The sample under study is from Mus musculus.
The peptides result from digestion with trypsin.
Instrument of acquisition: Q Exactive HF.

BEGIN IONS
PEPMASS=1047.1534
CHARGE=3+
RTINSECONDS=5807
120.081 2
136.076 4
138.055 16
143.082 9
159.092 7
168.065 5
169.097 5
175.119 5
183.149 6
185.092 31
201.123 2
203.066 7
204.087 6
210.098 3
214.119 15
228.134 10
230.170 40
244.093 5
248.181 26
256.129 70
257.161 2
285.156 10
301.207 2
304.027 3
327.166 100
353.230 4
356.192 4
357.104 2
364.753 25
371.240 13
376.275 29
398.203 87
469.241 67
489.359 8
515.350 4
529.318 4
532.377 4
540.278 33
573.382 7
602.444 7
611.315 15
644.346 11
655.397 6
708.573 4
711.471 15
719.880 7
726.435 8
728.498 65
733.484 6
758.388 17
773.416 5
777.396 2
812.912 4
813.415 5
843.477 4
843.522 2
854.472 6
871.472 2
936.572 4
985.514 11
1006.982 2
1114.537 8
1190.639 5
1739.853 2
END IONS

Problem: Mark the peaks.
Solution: 376.275 y1; 532.377 y2; 728.498 y4; 364.753 y4++; 843.522 y5; 1190.639 y8; 719.880 y10++; 777.396 y11++; 812.912 y12++; 1739.853 y13; 1006.982 y15++; 185.092 b2; 256.129 b3; 327.166 b4; 398.203 b5; 469.241 b6; 540.278 b7; 611.315 b8; 515.350 y2-NH3; 711.471 y4-NH3; 228.134 a3; 143.082 internal AA; 203.066 internal DS; 214.119 internal AAA; 244.093 internal AGD; 285.156 internal AAAA; 353.230 internal PVR; 120.081 Imm-F; 159.092 Imm-W; 230.170 intact tag; 813.415 y12++ 13C

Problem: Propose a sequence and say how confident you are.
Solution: [Acetyl]-AAAAAAAAAAGDSDSWDADTFSMEDPVRK[TMT6plex]
Chance of being right: 0.99